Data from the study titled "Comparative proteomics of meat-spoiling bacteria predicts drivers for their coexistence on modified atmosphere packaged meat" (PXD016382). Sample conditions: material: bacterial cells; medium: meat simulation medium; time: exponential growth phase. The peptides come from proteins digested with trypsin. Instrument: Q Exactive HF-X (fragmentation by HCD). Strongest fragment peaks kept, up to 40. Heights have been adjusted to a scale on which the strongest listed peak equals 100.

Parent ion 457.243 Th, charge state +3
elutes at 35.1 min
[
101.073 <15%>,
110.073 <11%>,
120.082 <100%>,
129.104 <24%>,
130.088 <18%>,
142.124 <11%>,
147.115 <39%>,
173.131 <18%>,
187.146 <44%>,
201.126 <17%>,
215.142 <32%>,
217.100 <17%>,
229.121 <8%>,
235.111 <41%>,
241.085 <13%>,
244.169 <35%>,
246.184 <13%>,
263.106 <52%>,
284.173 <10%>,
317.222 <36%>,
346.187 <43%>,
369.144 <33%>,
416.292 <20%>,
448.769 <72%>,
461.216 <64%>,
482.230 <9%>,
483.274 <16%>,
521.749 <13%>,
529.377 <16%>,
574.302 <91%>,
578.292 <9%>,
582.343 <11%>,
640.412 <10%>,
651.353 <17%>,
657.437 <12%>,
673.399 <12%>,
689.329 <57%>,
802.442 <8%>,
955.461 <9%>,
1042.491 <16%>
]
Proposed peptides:
#1 LTLSDEEVAQHK | 99%
PTMs: none
Molecular formula: C58H96N16O22
Bonds covered: 7 of 11
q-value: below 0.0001
Observed mass: 1368.707 Da
Peak annotations: 101.07 imm Q, 110.07 imm H, 129.10 y1-H2O, 130.09 y1-NH3, 147.12 y1, 187.15 a2, 215.14 b2, 284.17 y2, 483.27 y4, 521.75 y9++, 578.29 y10++, 582.34 y5, 955.46 y8, 1042.49 y9